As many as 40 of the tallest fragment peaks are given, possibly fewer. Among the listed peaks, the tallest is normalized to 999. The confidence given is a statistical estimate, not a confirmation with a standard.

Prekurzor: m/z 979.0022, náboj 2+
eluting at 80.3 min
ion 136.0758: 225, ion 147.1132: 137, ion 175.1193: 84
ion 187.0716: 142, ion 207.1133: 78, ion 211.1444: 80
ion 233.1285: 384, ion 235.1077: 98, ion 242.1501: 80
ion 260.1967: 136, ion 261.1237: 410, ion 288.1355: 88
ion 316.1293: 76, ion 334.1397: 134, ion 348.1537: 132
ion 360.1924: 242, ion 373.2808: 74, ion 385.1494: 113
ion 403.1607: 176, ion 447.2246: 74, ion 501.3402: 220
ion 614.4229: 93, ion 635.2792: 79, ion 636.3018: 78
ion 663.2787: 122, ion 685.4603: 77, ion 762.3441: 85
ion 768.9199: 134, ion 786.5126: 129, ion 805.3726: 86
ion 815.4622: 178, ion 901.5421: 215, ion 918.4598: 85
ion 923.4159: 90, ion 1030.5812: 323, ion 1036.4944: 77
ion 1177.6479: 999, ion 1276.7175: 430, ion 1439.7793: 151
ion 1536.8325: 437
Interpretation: EGFSPYVFEDTAIQILK
Probability correct: 0.99
Competing matches: nothing close
Elemental formula: C92H137N19O28
Calculated monoisotopic mass: 1955.9880 Da
Backbone bonds with an ion: 15 of 16
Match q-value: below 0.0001
Measured neutral mass: 1955.990 Da
Peak labels: 147.1132 y1 | 260.1967 y2 | 373.2808 y3 | 501.3402 y4 | 614.4229 y5 | 685.4603 y6 | 786.5126 y7 | 901.5421 y8 | 1030.5812 y9 | 1177.6479 y10 | 1276.7175 y11 | 1439.7793 y12 | 1536.8325 y13 | 768.9199 y13++ | 187.0716 b2 | 334.1397 b3 | 316.1293 b3-H2O | 403.1607 b4-H2O | 663.2787 b6-H2O | 762.3441 b7-H2O | 207.1133 internal FS-CO | 233.1285 internal PY-CO | 235.1077 internal FS | 242.1501 internal IQ | 261.1237 internal PY | 348.1537 internal SPY | 360.1924 internal PYV | 447.2246 internal SPYV | 636.3018 internal PYVFE | 136.0758 immonium Y

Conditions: Organism: Maribacter sp. MAR_2009_72. Conditions of this sample: strain: MAR_2009_72 (DSM 29384); material: cells; medium: HaHa_100V with 0.3 g/L casamino acids; treatment: galactose; dose: 2 g/L; time: harvest at OD600 0.25. The enzyme used for digestion was trypsin. Spectra were acquired by HCD fragmentation; the instrument was Q Exactive HF.